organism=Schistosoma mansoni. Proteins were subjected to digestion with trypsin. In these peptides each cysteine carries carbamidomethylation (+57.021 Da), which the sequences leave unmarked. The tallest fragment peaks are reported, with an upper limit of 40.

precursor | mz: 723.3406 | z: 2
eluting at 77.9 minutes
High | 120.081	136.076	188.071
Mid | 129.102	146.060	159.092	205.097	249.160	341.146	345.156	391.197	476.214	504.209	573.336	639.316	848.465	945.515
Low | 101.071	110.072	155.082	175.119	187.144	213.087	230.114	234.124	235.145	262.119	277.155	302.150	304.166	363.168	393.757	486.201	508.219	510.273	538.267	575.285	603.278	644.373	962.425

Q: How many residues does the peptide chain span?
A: It contains 11 residues.

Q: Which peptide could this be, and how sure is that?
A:
- YINFTPDQYVW [99%]

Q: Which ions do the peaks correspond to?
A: 101.071 is imm(Q), 120.081 is imm(F), 136.076 is imm(Y), 159.092 is imm(W), 205.097 is y1, 249.160 is a2, 277.155 is b2, 304.166 is y2, 341.146 is int(PDQ), 345.156 is int(NFT-H2O), 363.168 is int(NFT), 391.197 is b3, 504.209 is int(PDQY), 510.273 is a4, 538.267 is b4, 603.278 is int(PDQYV), 639.316 is b5, 962.425 is b8-NH3
Probably co-isolated: KLAVNMVPFPRLHFFM[+15.9949]PGFAPLTSR [z=4] - 175.119 is y1, 573.336 is y5, 644.373 is y6, 848.465 is y8, 945.515 is y9